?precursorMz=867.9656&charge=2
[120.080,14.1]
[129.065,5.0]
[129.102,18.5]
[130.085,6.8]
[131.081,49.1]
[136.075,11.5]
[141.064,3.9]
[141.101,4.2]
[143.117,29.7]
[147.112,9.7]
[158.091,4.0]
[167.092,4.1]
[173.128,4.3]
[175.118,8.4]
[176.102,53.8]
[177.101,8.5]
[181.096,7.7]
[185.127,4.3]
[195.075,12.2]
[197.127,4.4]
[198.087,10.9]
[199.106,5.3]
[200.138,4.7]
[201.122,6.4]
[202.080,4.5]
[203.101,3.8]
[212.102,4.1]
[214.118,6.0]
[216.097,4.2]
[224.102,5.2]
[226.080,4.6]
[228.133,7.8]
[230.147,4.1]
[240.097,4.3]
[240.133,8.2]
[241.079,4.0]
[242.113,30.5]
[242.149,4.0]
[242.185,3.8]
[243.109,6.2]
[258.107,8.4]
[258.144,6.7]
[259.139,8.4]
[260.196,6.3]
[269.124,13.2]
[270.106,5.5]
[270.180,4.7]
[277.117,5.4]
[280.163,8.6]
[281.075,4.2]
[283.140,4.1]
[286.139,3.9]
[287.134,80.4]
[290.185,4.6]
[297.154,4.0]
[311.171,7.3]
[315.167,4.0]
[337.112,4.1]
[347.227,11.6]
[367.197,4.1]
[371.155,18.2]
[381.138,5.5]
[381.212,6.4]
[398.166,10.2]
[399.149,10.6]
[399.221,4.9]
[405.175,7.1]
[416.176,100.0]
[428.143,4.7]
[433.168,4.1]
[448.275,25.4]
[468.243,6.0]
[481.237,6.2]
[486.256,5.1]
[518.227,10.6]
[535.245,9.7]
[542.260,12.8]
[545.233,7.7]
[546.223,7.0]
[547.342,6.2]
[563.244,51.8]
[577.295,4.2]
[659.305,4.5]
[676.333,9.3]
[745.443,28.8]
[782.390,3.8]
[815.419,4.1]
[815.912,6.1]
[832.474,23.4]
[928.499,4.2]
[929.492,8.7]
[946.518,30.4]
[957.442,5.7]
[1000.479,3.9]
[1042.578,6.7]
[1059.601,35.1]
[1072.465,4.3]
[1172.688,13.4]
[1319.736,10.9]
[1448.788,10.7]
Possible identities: {"[Carbamidomethyl]-TQEFILNSPTVTSIK": "70%"}
Observed mass: 1733.917 Da
Peak annotations: y1 (147.11), y2 (260.20), y3 (347.23), y4 (448.28), y5 (547.34), y7 (745.44), y8 (832.47), y9 (946.52), y10 (1059.60), y11 (1172.69), y13 (1448.79), b2 (287.13), b3 (416.18), b4 (563.24), b5 (676.33), y1-H2O (129.10), y1-NH3 (130.09), y2-H2O (242.19), y9-H2O (928.50), y9-NH3 (929.49), y10-NH3 (1042.58), b2-H2O (269.12), b2-NH3 (270.11), b3-H2O (398.17), b3-NH3 (399.15), b4-H2O (545.23), b4-NH3 (546.22), b5-NH3 (659.31), a1 (131.08), a2 (259.14), a4 (535.25), internal TV-CO (173.13), internal PT-H2O (181.10), internal PT (199.11), internal LN-CO (200.14), internal TV (201.12), internal NS (202.08), internal LN (228.13), internal QE-H2O (240.10), internal QE (258.11), internal EF (277.12), internal SPT (286.14), internal LNS-H2O (297.15), internal LNS (315.17), internal PTVT (399.22), internal QEF (405.18), internal PTVTS (486.26), imm F (120.08)

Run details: Sample details: genotype: wild type. The proteins had been digested by trypsin. Fragmented using HCD.